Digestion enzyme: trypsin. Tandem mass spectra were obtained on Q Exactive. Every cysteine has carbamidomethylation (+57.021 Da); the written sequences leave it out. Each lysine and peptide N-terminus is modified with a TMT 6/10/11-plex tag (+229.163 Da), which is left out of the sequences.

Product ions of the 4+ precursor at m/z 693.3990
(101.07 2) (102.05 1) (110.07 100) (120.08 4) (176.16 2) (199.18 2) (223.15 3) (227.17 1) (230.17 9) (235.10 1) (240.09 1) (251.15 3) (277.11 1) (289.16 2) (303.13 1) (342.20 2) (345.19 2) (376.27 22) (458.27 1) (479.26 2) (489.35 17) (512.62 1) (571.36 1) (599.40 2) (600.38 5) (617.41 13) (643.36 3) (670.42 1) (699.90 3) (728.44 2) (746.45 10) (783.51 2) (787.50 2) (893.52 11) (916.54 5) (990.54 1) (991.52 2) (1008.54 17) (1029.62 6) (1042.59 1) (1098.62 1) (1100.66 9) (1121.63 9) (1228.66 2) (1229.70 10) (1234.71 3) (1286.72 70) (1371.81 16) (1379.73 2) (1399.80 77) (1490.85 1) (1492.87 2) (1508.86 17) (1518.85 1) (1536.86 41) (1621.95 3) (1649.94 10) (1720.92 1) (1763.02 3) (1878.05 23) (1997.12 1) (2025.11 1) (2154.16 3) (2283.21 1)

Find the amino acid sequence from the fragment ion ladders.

The neutral mass is 2769.567 Da for the 4+ precursor at m/z 693.3990.

The y ions, taken from the C-terminus, build up from water plus a proton (19.018):
y1 376.27: +357.25 = K(+229.16)
y2 489.35: +113.08 = L/I
y3 617.41: +128.06 = Q
y4 746.45: +129.04 = E
y5 893.52: +147.07 = F
y6 1008.54: +115.02 = D
y7 1121.63: +113.09 = L/I
y8 1234.71: +113.08 = L/I
Difference between MH+ and the last y ion: 1535.86 = an open gap

b ions in order from the N-terminus, measured from a proton (1.007):
b? 787.50: +786.49 = an open gap
b? 916.54: +129.04 = E
b? 1029.62: +113.08 = L/I
b? 1100.66: +71.04 = A
b? 1229.70: +129.04 = E
b? 1286.72: +57.02 = G
b? 1399.80: +113.08 = L/I
b? 1536.86: +137.06 = H
b? 1649.94: +113.08 = L/I
b? 1763.02: +113.08 = L/I
b? 1878.05: +115.03 = D
b? 2025.11: +147.06 = F
b? 2154.16: +129.05 = E
Taking water and the last b ion from MH+ leaves 598.40 = an open gap

From these steps alone: (786.49 Da)ELAEGLHLLDFEQLK. Any L could be I.

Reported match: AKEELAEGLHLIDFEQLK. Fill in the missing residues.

(+229.16)-AK(+229.16)E weighs 786.501, for the gap of 786.49.
Whole peptide: calculated 2769.589 Da, measured 2769.567.

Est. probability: 99%
Annotated peaks: y1+ 376.27; y2+ 489.35; y3+ 617.41; y4+ 746.45; y5+ 893.52; y6+ 1008.54; y7+ 1121.63; y8+ 1234.71; b3+ 787.50; b4+ 916.54; b5+ 1029.62; b6+ 1100.66; b7+ 1229.70; b8+ 1286.72; b9+ 1399.80; b10+ 1536.86; b11+ 1649.94; b12+ 1763.02; b13+ 1878.05; b14+ 2025.11; b15+ 2154.16; y3-H2O+ 599.40; y3-NH3+ 600.38; y4-H2O+ 728.44; y6-H2O+ 990.54; y6-NH3+ 991.52; b10-H2O+ 1518.85; a9+ 1371.81; a10+ 1508.86; a11+ 1621.95; a14+ 1997.12; internal LI-CO 199.18; internal LH-CO 223.15; internal LI 227.17; internal LH 251.15; internal FE 277.11; internal LID 342.20; internal HLID 479.26; immonium Q 101.07; immonium E 102.05; immonium H 110.07; immonium F 120.08; tag ion 230.17